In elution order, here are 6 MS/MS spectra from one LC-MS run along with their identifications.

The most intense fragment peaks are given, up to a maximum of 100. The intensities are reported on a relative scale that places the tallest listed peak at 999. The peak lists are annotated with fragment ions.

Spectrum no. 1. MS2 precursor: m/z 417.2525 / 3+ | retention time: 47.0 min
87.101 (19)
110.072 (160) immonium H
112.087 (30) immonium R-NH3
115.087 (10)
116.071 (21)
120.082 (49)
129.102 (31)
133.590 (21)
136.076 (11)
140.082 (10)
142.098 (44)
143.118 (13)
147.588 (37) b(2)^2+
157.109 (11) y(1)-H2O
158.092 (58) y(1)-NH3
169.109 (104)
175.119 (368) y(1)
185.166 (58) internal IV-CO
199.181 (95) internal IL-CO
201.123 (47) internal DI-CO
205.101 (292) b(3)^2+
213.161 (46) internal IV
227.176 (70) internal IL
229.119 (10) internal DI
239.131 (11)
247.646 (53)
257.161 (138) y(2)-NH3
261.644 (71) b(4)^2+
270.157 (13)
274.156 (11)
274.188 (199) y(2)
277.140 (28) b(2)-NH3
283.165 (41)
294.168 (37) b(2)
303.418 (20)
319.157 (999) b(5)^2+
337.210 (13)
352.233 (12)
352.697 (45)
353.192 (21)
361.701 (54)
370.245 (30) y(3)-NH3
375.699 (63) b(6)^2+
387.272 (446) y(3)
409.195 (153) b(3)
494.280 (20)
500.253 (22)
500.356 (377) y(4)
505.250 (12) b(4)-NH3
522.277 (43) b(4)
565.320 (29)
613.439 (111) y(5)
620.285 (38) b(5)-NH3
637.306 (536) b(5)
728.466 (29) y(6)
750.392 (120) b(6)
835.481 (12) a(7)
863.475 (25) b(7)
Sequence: HRDIDILIVR
Confidence: almost certain
Modified residues: none
Monoisotopic mass: 1248.7303 Da
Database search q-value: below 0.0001
Protein match: Isocitrate dehydrogenase [NAD] subunit, mitochondrial (IDH3G, A0ABI7VT04)
Neutral mass: 1248.736 Da

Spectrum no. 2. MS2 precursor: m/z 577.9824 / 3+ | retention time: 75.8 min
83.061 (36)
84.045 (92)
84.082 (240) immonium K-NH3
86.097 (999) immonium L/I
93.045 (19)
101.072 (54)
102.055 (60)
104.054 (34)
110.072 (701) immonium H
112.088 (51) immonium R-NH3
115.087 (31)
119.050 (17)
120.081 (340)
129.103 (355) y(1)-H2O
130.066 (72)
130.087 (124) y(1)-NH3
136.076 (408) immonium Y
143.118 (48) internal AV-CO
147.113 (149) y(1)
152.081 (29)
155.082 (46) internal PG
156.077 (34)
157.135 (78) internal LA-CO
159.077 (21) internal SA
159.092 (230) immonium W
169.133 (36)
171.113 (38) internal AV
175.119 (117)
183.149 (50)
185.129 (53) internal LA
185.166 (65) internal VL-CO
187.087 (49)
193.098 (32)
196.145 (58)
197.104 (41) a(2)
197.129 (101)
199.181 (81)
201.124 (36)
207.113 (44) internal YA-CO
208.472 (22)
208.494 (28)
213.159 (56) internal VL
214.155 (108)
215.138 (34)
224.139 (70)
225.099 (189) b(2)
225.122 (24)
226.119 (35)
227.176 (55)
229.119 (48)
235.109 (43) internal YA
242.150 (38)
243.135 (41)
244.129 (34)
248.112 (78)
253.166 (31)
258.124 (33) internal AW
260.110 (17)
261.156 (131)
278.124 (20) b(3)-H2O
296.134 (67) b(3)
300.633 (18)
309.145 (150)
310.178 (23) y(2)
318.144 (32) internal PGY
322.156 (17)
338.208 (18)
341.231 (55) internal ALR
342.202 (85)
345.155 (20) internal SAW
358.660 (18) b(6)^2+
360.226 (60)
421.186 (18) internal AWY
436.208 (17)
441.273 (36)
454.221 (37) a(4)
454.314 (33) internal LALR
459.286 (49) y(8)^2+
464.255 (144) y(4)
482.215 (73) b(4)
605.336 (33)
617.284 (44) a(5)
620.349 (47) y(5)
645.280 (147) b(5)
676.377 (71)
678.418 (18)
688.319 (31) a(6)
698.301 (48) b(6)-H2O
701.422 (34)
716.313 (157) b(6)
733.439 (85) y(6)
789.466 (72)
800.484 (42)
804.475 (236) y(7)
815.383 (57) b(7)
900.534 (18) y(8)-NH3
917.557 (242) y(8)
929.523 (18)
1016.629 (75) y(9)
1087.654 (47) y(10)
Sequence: HSAWYAVLALRPGYK
Confidence: almost certain
Modified residues: none
Monoisotopic mass: 1730.9257 Da
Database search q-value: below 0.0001
Protein match: D-lactate dehydrogenase (cytochrome) (LDHD, A0ABI7W2B1)
Neutral mass: 1730.925 Da

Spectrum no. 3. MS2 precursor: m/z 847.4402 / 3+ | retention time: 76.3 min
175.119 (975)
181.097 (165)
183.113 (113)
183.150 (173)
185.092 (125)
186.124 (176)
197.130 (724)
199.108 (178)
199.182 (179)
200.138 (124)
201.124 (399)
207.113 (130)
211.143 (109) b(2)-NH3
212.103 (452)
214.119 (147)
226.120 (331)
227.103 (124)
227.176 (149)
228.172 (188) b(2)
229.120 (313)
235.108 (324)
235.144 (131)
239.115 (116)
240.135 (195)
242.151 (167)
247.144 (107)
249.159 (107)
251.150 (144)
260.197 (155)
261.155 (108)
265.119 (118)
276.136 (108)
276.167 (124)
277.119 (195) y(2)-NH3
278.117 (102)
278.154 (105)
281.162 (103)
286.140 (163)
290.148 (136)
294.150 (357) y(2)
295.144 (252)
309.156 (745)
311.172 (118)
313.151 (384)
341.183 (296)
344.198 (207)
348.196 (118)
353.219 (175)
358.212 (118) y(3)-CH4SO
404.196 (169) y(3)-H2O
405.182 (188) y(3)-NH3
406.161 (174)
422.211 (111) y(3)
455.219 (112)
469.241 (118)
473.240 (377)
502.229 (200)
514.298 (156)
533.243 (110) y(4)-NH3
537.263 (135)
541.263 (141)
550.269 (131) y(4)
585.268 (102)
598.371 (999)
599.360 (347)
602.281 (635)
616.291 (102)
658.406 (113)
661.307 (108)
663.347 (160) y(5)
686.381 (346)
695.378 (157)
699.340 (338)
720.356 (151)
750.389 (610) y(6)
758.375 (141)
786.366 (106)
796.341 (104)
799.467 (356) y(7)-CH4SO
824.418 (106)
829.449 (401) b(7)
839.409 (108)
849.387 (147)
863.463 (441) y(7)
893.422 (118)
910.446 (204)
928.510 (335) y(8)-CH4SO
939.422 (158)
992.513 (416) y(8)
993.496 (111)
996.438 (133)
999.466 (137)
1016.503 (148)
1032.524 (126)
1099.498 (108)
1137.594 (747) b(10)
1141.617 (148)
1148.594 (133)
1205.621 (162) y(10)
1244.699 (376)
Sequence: VKPVFEEPPNPTNVELSLQQM[+15.9949]K
Confidence: almost certain
Modified residues: oxidation on M21
Monoisotopic mass: 2539.2992 Da
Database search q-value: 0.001
Protein match: Tropomodulin 2 (NANS, A0ABI7ZNR4)
Neutral mass: 2539.299 Da

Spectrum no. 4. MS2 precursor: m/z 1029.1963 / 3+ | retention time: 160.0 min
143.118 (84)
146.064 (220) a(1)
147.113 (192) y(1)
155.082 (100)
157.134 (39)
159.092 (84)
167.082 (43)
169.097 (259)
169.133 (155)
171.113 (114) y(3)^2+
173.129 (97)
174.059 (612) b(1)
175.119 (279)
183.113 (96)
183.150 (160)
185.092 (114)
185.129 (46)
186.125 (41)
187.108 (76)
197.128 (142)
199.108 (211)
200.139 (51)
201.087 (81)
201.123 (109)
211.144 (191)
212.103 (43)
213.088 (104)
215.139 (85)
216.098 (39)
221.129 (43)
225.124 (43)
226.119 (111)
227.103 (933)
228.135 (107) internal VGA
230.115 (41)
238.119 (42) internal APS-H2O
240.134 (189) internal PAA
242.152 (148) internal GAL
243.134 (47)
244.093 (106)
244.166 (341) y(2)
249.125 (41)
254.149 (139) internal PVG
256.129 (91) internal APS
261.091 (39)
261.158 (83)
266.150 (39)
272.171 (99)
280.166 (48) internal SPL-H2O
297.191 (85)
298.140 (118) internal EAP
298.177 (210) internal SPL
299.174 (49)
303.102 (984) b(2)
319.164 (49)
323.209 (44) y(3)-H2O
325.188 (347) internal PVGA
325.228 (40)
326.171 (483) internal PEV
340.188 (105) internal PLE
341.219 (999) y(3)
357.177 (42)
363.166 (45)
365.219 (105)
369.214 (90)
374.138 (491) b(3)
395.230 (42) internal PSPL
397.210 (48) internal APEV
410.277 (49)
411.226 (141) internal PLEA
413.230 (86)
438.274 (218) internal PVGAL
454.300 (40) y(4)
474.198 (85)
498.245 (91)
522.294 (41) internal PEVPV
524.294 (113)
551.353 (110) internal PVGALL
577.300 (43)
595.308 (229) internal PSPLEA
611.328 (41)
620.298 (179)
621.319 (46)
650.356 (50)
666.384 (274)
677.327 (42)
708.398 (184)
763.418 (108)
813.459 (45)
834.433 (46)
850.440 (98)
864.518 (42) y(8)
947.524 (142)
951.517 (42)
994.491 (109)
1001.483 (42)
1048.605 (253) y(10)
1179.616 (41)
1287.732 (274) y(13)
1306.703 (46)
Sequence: [+42.0106]-MEAPEVPVGALLDFGTEPAAPSPLEALPPK
Confidence: highly likely
Modified residues: acetylation on the N-terminus
Monoisotopic mass: 3084.5729 Da
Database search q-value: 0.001
Protein match: SBF1/SBF2 domain-containing protein (KIAA0513, A0ABI7WIA7)
Neutral mass: 3084.567 Da

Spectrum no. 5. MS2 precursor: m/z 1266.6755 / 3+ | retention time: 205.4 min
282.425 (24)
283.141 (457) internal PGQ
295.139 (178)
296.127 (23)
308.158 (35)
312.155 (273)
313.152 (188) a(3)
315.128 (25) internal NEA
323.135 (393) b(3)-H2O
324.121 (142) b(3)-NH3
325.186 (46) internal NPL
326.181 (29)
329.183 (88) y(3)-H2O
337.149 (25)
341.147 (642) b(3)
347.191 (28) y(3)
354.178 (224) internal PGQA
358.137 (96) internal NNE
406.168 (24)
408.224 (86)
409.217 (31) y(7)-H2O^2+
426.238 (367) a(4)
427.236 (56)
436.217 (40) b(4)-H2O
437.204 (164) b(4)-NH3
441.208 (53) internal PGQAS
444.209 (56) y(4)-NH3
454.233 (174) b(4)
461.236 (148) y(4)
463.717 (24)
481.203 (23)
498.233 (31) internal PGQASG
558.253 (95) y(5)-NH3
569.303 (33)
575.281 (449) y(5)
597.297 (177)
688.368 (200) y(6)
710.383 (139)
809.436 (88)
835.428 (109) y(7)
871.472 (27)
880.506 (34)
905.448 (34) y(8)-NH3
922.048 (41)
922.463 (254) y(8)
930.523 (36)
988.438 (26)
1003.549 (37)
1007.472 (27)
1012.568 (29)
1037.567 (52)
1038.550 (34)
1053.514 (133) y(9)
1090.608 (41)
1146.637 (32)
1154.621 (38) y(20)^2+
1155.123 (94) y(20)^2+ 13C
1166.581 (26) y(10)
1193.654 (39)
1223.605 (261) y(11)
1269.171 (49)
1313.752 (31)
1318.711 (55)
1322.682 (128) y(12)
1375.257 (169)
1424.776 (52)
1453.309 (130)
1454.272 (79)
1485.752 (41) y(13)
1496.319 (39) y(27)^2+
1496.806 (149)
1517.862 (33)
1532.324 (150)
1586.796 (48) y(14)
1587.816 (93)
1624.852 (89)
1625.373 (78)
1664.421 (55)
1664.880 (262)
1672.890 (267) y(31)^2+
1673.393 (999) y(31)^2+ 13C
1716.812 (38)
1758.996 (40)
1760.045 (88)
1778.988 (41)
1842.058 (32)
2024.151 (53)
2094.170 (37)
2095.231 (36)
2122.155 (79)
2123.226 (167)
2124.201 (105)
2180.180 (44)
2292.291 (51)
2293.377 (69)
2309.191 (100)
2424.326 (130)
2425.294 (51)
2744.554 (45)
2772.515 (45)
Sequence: ENPLPGQASGVLVLDRPLLIETYVGLMSFINNEAK
Confidence: highly likely
Modified residues: none
Monoisotopic mass: 3797.0073 Da
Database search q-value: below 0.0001
Neutral mass: 3797.005 Da

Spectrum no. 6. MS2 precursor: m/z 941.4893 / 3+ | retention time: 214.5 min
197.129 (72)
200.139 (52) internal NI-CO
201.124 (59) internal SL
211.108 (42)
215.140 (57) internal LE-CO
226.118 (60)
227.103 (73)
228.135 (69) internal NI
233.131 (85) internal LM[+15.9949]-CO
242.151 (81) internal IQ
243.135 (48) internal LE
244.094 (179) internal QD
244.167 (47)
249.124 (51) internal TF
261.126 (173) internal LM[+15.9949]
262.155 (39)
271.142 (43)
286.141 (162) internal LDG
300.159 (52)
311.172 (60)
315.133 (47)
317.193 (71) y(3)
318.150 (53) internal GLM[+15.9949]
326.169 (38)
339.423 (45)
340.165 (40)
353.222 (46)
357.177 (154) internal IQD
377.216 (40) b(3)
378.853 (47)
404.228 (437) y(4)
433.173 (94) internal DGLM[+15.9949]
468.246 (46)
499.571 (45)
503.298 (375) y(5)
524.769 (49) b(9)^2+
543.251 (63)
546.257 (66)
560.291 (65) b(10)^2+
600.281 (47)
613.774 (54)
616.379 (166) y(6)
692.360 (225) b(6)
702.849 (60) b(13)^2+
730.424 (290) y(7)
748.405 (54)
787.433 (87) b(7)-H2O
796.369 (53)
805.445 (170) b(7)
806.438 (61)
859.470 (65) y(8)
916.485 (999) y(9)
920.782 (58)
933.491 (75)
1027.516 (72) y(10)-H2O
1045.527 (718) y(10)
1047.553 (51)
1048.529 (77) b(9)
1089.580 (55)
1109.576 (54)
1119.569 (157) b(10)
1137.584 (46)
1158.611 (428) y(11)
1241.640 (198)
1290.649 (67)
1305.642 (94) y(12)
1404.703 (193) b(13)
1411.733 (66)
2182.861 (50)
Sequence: KTFDSLIQDALDGLM[+15.9949]LEGENIVSAAR
Confidence: almost certain
Modified residues: oxidation on M15
Monoisotopic mass: 2821.4168 Da
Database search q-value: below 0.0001
Protein match: Exocyst complex component 7 (EXOC7, A0ABI7XY91)
Neutral mass: 2821.446 Da

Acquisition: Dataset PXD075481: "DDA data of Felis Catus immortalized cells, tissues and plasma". The sample comes from Felis catus. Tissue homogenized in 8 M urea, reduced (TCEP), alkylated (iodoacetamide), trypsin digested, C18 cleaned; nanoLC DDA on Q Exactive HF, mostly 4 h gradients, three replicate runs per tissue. The sample: material: brain tissue; health: healthy. The protein sample was treated with trypsin for digestion. MS2 spectra: HCD, acquired on Q Exactive HF.